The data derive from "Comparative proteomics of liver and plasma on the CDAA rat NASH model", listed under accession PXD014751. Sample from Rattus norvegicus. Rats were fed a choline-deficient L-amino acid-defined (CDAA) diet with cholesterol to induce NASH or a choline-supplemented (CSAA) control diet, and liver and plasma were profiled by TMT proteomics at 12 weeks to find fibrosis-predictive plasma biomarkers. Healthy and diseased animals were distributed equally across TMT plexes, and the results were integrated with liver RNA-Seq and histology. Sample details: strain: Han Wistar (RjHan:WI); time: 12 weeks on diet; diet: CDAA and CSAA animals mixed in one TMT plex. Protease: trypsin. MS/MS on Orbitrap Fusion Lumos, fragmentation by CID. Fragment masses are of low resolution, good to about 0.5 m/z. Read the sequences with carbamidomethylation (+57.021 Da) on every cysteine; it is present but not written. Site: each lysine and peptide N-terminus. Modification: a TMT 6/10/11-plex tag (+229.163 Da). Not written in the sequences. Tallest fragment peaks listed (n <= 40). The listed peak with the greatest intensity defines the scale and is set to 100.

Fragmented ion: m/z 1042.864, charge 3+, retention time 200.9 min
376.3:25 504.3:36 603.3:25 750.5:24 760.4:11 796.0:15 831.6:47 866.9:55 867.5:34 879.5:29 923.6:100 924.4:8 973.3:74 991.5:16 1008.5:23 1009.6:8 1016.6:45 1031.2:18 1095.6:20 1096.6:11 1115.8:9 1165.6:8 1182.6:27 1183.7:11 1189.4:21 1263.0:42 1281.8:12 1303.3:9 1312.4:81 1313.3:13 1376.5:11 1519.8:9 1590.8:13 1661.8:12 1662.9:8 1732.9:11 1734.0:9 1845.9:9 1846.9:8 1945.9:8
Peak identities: y1 (376.3); y2 (504.3); y3 (603.3); y4 (750.5); b12²⁺ (760.4); b13²⁺ (796.0); b14²⁺ (831.6); b15²⁺ (866.9); y5 (879.5); b16²⁺ (923.6); b17²⁺ (973.3); b6 (991.5); y6 (1008.5); y6 13C (1009.6); b18²⁺ (1016.6); y7 (1095.6); y7 13C (1096.6); b20-H2O²⁺ (1115.8); y8-NH3 (1165.6); y8 (1182.6); y8 13C (1183.7); b21²⁺ or b8 (1189.4); b22²⁺ (1263.0); y9 (1281.8); b23-H2O²⁺ (1303.3); b23²⁺ (1312.4); b24²⁺ (1376.5); b12 or y12-NH3 (1519.8); b13 (1590.8); b14 (1661.8); b14 13C (1662.9); b15 (1732.9); b15 13C (1734.0); b16 (1845.9); b16 13C (1846.9)
Proposed sequence: TVLQCCPTSDGAAAAIVSSEEFVQK
Match probability: 0.99
Matched intensity: 91% | Backbone bonds with an ion: 14 of 24 | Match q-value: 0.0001